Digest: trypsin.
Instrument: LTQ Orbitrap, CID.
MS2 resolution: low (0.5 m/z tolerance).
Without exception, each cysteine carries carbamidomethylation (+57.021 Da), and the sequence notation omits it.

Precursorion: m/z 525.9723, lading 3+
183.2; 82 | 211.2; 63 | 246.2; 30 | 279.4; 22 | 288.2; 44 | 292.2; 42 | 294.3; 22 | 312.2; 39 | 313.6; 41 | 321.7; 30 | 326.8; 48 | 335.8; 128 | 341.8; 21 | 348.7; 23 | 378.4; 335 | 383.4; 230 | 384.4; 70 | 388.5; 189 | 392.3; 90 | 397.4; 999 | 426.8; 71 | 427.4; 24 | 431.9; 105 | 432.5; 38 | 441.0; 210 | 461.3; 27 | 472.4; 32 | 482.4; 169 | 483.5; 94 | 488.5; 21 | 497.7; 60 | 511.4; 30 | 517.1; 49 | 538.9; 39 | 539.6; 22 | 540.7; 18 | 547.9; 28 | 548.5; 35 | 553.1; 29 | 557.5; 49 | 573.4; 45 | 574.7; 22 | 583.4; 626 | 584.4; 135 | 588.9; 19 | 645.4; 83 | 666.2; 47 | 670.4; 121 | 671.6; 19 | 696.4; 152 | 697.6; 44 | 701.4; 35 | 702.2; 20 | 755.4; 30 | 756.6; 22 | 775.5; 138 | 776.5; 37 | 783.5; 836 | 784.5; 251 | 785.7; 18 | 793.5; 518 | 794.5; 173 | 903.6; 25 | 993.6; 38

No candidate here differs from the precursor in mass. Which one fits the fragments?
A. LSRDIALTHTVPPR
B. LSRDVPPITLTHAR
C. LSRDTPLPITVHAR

C, that is, LSRDTPLPITVHAR. Matching b and y ions: 3 for A, 6 for B and 22 for C.

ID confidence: confident, 99%
Assignments: b2-H2O at 183.2; y2 at 246.2; b6^2+ at 335.8; y3 at 383.4; y3 13C at 384.4; y7-H2O^2+ at 388.5; b7^2+ at 392.3; y7^2+ at 397.4; b8-H2O^2+ at 431.9; b8^2+ at 441.0; b4 at 472.4; y4 at 482.4; b10^2+ at 547.9; y10^2+ at 553.1; b5 at 573.4; y5 at 583.4; y5 13C at 584.4; b6 at 670.4; b6 13C at 671.6; y6 at 696.4; y6 13C at 697.6; b13^2+ at 701.4; b7 at 783.5; b7 13C at 784.5; y7 at 793.5; y7 13C at 794.5; b9 at 993.6